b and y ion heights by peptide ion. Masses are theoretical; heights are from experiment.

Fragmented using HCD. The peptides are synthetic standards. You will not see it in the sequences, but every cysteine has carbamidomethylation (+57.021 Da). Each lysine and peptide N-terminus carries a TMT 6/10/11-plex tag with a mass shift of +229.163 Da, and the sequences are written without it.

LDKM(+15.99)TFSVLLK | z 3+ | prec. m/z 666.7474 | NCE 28
343.254[13] [b1]
376.276[71] [y1]
394.776[9] [y5++]
408.273[11] [b3++]
458.281[69] [b2]
481.791[17] [b4++]
489.360[75] [y2]
532.315[31] [b5++]
592.352[5] [y8++]
602.444[70] [y3]
605.849[76] [b6++]
649.365[59] [b7++]
698.899[100] [b8++]
701.512[26] [y4]
755.441[74] [b9++]
770.980[68] [y9++]
788.544[37] [y5]
811.983[31] [b10++]
828.494[14] [y10++]
935.613[9] [y6]

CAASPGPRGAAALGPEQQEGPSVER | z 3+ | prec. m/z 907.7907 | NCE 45
175.119[95] [y1]
294.161[22] [y5++]
304.162[15] [y2]
390.201[57] [b1]
403.230[7] [y3]
461.238[41] [b2]
532.275[57] [b3]
587.315[17] [y5]
613.319[19] [b11++]
619.307[93] [b4]
644.336[100] [y6]
648.838[28] [b12++]
705.380[18] [b13++]
733.890[43] [b14++]
773.379[65] [y7]
846.938[19] [b16++]
901.437[16] [y8]
910.967[14] [b17++]
1029.496[23] [y9]
1158.539[13] [y10]
1225.631[6] [b11]
1255.591[20] [y11]
1312.613[31] [y12]
1425.697[14] [y13]
1466.774[7] [b14]
1496.734[6] [y14]

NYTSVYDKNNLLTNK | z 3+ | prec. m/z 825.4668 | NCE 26
344.213[14] [b1]
376.276[29] [y1]
591.366[14] [y3]
701.943[100] [y8++]
704.450[14] [y4]
885.975[14] [b11++]
942.517[29] [b12++]
984.562[14] [y13++]
1072.515[43] [b7]

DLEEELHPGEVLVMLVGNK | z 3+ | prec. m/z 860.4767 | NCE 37
345.197[10] [b1]
376.276[62] [y1]
458.281[8] [b2]
490.319[16] [y2]
547.340[77] [y3]
587.324[6] [b3]
625.317[13] [b9++]
646.409[57] [y4]
689.838[69] [b10++]
716.366[15] [b4]
739.372[64] [b11++]
759.493[35] [y5]
795.914[59] [b12++]
845.409[100] [b5]
890.533[64] [y6]
910.969[12] [b14++]
958.493[88] [b6]
989.602[33] [y7]
1095.552[46] [b7]
1102.686[16] [y8]
1201.754[8] [y9]
1387.818[9] [y11]
1484.871[13] [y12]

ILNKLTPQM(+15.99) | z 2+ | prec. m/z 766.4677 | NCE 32
166.053[2] [y1]
294.112[3] [y2]
343.254[18] [b1]
391.165[39] [y3]
456.338[9] [b2]
464.323[11] [b4++]
492.212[6] [y4]
520.865[23] [b5++]
570.381[6] [b3]
571.389[100] [b6++]
619.915[1] [b7++]
683.945[45] [b8++]
927.639[11] [b4]
962.554[1] [y6]
1040.723[17] [b5]
1076.597[3] [y7]
1141.771[44] [b6]
1189.681[6] [y8]

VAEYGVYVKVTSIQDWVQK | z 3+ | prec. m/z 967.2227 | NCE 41
329.239[79] [b1]
376.276[100] [y1]
400.276[47] [b2]
504.334[64] [y2]
529.318[67] [b3]
603.403[26] [y3]
692.382[19] [b4]
734.434[46] [b9++]
749.403[58] [b5]
783.968[13] [b10++]
789.482[47] [y4]
834.492[8] [b11++]
848.472[44] [b6]
878.008[12] [b12++]
904.509[15] [y5]
1011.535[27] [b7]
1032.568[9] [y6]
1056.093[18] [b15++]
1110.603[16] [b8]
1145.652[6] [y7]

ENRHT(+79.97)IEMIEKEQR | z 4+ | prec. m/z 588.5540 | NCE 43
175.119[82] [y1]
303.178[100] [y2]
315.182[43] [b3++]
359.213[35] [b1]
383.712[12] [b4++]
395.243[22] [y4++]
432.220[8] [y3]
459.764[25] [y5++]
473.256[24] [b2]
516.306[6] [y6++]
581.826[19] [y7++]
629.357[17] [b3]
646.348[23] [y8++]
702.890[16] [y9++]
918.521[5] [y5]

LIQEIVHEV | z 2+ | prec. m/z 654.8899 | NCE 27
247.129[2] [y2]
343.254[3] [b1]
384.188[44] [y3]
456.338[3] [b2]
483.256[9] [y4]
531.829[64] [b7++]
584.397[3] [b3]
596.340[100] [y5]
713.440[12] [b4]
826.524[24] [b5]
925.592[55] [b6]
966.525[1] [y8]
1062.651[3] [b7]

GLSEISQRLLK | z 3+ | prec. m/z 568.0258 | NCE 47
287.192[51] [b1]
376.276[100] [y1]
379.776[4] [y4++]
400.276[36] [b2]
443.805[2] [y5++]
487.308[43] [b3]
489.360[54] [y2]
543.863[11] [y7++]
550.817[11] [b8++]
602.444[29] [y3]
607.359[2] [b9++]
608.385[2] [y8++]
616.350[99] [b4]
651.901[4] [y9++]
663.901[2] [b10++]
708.443[2] [y10++]
729.434[23] [b5]
816.466[11] [b6]
944.525[6] [b7]
973.636[3] [y6]
1086.720[1] [y7]
1302.794[1] [y9]

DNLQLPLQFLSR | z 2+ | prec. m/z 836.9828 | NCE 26
175.119[21] [y1]
262.151[7] [y2]
345.197[89] [b1]
375.235[7] [y3]
459.240[17] [b2]
522.303[10] [y4]
572.324[32] [b3]
650.362[18] [y5]
700.383[45] [b4]
813.467[100] [b5]
860.499[73] [y7]
973.583[27] [y8]
1023.604[10] [b7]
1101.641[25] [y9]
1151.662[15] [b8]
1214.726[6] [y10]
1298.731[10] [b9]
1328.769[49] [y11]
1411.815[7] [b10]
1498.847[7] [b11]

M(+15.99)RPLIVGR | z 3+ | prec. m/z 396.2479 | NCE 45
175.119[100] [y1]
232.140[30] [y2]
327.719[6] [y6++]
331.209[62] [y3]
377.206[3] [b1]
405.769[12] [y7++]
444.293[63] [y4]
557.377[33] [y5]
654.430[62] [y6]